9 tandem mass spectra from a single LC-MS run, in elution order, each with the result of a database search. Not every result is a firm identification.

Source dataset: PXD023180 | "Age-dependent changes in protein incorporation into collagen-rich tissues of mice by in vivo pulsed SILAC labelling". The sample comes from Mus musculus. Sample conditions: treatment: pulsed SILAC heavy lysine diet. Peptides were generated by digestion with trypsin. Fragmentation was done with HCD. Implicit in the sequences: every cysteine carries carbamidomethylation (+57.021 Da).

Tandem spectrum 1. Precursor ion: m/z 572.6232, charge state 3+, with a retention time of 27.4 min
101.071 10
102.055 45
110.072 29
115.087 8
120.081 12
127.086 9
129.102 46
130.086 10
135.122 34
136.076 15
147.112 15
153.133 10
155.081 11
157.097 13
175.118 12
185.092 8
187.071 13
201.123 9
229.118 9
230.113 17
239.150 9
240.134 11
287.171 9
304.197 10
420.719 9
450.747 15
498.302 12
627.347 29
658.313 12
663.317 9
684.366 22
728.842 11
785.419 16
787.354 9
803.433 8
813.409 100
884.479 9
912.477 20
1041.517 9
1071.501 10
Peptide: VRELEGEVENEQKR[Deamidated] [80%]; or something unlisted [20%]
Peak assignments:
101.07 → immonium Q
102.06 → immonium E
120.08 → b_2-NH3++
239.15 → b_2-NH3+
287.17 → y_2-NH3+
304.20 → y_2+
498.30 → b_4+
627.35 → b_5+
658.31 → y_5-NH3+
684.37 → b_6+
785.42 → a_7+
787.35 → y_6-NH3+
813.41 → b_7+
884.48 → a_8+
912.48 → b_8+
1041.52 → b_9+
1071.50 → y_9-H2O+

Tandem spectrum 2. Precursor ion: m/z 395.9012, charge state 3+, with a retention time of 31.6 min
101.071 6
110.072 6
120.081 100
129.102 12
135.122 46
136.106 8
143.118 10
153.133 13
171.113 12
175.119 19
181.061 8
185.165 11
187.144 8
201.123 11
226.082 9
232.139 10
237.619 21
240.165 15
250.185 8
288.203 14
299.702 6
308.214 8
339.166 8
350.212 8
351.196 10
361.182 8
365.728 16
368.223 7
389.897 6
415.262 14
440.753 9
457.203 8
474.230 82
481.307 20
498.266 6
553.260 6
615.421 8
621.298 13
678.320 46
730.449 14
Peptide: QDLVDKLQVK [55%]; or something unlisted [45%]
Peak assignments:
101.07 → a_1+
129.10 → y_1-H2O+
226.08 → b_2-H2O+
299.70 → y_5-NH3++
308.21 → y_5++
339.17 → b_3-H2O+
365.73 → y_6++
389.90 → parent-H2O+++
415.26 → y_7++
553.26 → b_5-H2O+
615.42 → y_5+
730.45 → y_6+

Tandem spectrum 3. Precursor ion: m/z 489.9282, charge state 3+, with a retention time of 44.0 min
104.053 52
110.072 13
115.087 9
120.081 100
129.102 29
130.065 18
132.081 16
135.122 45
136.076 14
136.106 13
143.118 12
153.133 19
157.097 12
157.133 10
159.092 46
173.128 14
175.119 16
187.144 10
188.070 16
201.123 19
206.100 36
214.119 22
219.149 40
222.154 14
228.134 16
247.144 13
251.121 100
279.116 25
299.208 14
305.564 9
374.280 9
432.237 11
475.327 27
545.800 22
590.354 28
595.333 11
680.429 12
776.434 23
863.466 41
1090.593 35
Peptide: MFVGGLSWDTSK[Label:13C(6)]K[Label:13C(6)] [99%]
Mods: a heavy SILAC label on K12 and a heavy SILAC label on K13
Formula: C54[13C]12H102N16O19S
Precursor error: -0.2 ppm
Bonds covered: 8 of 12
Order taken from the database: M1-F2, G4-L6, S11-K12
Peak assignments:
104.05 → immonium M
120.08 → immonium F
129.10 → int. VG-CO
135.12 → y_1-H2O+
136.11 → y_1-NH3+
153.13 → y_1+
157.10 → int. VG
159.09 → immonium W
173.13 → int. LS-CO
201.12 → int. LS
214.12 → int. VGG
219.15 → int. FV-CO
222.15 → int. SK[Label:13C(6)]
228.13 → int. GGL
247.14 → int. FV
251.12 → a_2+
279.12 → b_2+
374.28 → y_3+
432.24 → y_7++
475.33 → y_4+
545.80 → y_10++
590.35 → y_5+
595.33 → y_11++
776.43 → y_6+
863.47 → y_7+
1090.59 → y_10+

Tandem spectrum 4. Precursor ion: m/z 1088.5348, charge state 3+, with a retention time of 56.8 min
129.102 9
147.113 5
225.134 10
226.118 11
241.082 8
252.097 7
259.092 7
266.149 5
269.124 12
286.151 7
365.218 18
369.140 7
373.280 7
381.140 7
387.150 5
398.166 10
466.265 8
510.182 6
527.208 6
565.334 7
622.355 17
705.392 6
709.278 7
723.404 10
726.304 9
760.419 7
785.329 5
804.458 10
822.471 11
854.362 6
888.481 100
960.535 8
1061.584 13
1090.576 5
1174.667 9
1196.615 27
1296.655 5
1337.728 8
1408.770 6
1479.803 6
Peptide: QR[Deamidated]EEQAEPDGTEVADKAAYLTSLNSADLLK [40%]; or something unlisted [60%]
Peak assignments:
129.10 → y_1-H2O+
147.11 → y_1+
241.08 → int. EE-H2O
259.09 → int. EE
269.12 → b_2-NH3+
286.15 → b_2+
369.14 → int. EEQ-H2O
373.28 → y_3+
387.15 → int. EEQ
398.17 → b_3-NH3+
527.21 → b_4-NH3+
726.30 → b_6-NH3+
760.42 → y_7+
804.46 → y_15++
854.36 → b_7-H2O+
888.48 → y_17-H2O++
960.54 → y_9+
1061.58 → y_10+
1090.58 → y_21++
1174.67 → y_11+
1196.62 → y_23++
1296.66 → y_25++
1337.73 → y_12+
1408.77 → y_13+
1479.80 → y_14+

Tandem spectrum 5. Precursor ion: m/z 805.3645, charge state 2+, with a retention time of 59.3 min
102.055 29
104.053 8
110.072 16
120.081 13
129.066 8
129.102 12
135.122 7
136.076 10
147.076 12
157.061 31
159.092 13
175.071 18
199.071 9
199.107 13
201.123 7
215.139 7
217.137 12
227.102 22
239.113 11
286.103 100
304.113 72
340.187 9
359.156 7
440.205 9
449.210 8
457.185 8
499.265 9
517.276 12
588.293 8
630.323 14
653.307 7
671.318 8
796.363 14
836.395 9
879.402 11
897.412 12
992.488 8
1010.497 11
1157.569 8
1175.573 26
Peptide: SSEMPELTSMHTLF [90%]
Mods: none
Formula: C69H108N16O24S2
Precursor error: -1.2 ppm
Bonds covered: 5 of 13
Order taken from the database: P5-L7, T8-M10, H11-F14
Peak assignments:
102.06 → immonium E
104.05 → immonium M
110.07 → immonium H
120.08 → immonium F
147.08 → a_2+
157.06 → b_2-H2O+
175.07 → b_2+
199.11 → int. PE-CO
215.14 → int. LT
227.10 → int. PE
239.11 → int. HT
286.10 → b_3-H2O+
304.11 → b_3+
340.19 → int. PEL
457.19 → int. TSMH
499.27 → y_4-H2O+
517.28 → y_4+
588.29 → y_10++
796.36 → parent-H2O++
836.40 → y_7+
1157.57 → y_10-H2O+
1175.57 → y_10+

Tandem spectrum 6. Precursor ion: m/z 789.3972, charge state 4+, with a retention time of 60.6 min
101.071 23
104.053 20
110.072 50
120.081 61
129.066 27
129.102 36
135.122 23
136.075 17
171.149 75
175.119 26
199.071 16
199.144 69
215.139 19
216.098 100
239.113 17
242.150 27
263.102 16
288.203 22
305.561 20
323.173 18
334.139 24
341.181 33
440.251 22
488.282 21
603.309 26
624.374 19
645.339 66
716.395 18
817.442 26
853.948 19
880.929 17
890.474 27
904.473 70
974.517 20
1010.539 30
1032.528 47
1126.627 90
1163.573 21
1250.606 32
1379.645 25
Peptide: TNFDAFPDKVAIQ[Deamidated]LNDTHPSLAIPELMR [40%]; or TNFDAFPDKVAIQLNDTHPSLAIPELMR picked at isotope +1 [15%]; or TNFDAFPDKVAIQLN[Deamidated]DTHPSLAIPELMR [5%]; or something unlisted [40%]
Peak assignments under the best match:
104.05 → immonium M
110.07 → immonium H
120.08 → immonium F
175.12 → y_1+
199.07 → b_2-NH3+
216.10 → b_2+
323.17 → y_5++
334.14 → int. FDA
341.18 → int. PDK
440.25 → int. PDKV
624.37 → int. PDKVAI
645.34 → y_5+
853.95 → y_15++
1010.54 → y_18++
1126.63 → y_10+
1163.57 → b_21++

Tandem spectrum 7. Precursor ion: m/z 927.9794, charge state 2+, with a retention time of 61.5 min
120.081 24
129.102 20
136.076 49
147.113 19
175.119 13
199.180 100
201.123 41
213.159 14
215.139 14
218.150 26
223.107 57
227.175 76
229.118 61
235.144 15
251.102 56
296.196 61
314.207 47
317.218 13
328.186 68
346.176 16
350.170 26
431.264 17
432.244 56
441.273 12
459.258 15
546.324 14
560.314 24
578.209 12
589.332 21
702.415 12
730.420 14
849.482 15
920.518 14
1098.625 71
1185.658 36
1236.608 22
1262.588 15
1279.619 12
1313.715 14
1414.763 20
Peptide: LLSYVDDEAFIR[Deamidated]DVAK [90%]
Mods: citrullination on R12
Formula: C84H131N19O28
Precursor error: +1.7 ppm
Bonds covered: 11 of 15
Order taken from the database: Y4-V5, D6-E8
Peak assignments:
120.08 → immonium F
129.10 → y_1-H2O+
136.08 → immonium Y
147.11 → y_1+
199.18 → a_2+
201.12 → y_2-NH3+
218.15 → y_2+
223.11 → int. SY-CO
227.18 → b_2+
251.10 → int. SY
296.20 → b_3-H2O+
314.21 → b_3+
317.22 → y_3+
350.17 → int. SYV
432.24 → y_4+
459.26 → b_4-H2O+
589.33 → y_5+
702.42 → y_6+
849.48 → y_7+
920.52 → y_8+
1262.59 → y_11-NH3+
1279.62 → y_11+

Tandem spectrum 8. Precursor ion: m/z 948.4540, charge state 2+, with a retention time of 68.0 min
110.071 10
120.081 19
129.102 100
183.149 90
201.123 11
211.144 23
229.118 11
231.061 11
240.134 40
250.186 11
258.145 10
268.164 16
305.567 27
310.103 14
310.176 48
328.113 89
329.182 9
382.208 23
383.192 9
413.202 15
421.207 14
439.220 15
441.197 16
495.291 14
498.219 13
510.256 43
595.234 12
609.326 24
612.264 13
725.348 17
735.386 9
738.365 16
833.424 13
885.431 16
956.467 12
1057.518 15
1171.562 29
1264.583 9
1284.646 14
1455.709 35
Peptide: DDPIGNLNTAFEVAEKY [99%]
Mods: none
Formula: C84H126N20O30
Precursor error: -0.8 ppm
Bonds covered: 14 of 16
Order taken from the database: K16-Y17
Peak assignments:
120.08 → immonium F
183.15 → int. PI-CO
201.12 → int. EV-CO
211.14 → int. PI
229.12 → int. EV
231.06 → b_2+
240.13 → int. EK-H2O
258.15 → int. EK
268.16 → int. PIG
310.10 → b_3-H2O+
310.18 → y_2+
328.11 → b_3+
329.18 → int. LNT
382.21 → int. PIGN
383.19 → int. DPIG
413.20 → a_4+
421.21 → y_3-H2O+
439.22 → y_3+
441.20 → b_4+
495.29 → int. PIGNL
498.22 → b_5+
510.26 → y_4+
595.23 → b_6-NH3+
609.33 → y_5+
612.26 → b_6+
725.35 → b_7+
738.37 → y_6+
833.42 → y_15++
885.43 → y_7+
956.47 → y_8+
1057.52 → y_9+
1171.56 → y_10+
1284.65 → y_11+
1455.71 → y_13+

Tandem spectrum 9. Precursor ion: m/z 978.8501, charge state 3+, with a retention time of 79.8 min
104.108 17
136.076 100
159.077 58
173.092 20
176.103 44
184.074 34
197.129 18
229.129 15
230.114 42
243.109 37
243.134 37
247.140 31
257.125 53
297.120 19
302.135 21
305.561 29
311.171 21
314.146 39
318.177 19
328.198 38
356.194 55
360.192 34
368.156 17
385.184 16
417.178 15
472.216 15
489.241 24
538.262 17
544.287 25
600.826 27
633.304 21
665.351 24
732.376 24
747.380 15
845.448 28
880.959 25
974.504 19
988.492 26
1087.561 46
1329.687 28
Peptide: VGAGAPVYMAAVLEYLTAEILELAGNAAR[Deamidated] [40%]; or something unlisted [60%]
Peak assignments:
136.08 → immonium Y
159.08 → y_1-NH3+
173.09 → int. TA
176.10 → y_1+
197.13 → int. PV
229.13 → y_2-H2O+
230.11 → y_2-NH3+
243.11 → int. AGN
243.13 → int. LE
247.14 → y_2+
257.13 → int. NAA
302.14 → int. TAE
314.15 → int. AGNA
318.18 → y_3+
328.20 → a_5+
356.19 → b_5+
360.19 → int. PVY
472.22 → y_5-NH3+
489.24 → y_5+
633.30 → int. PVYMAA
665.35 → y_13++
988.49 → b_11+
1087.56 → b_12+
1329.69 → b_14+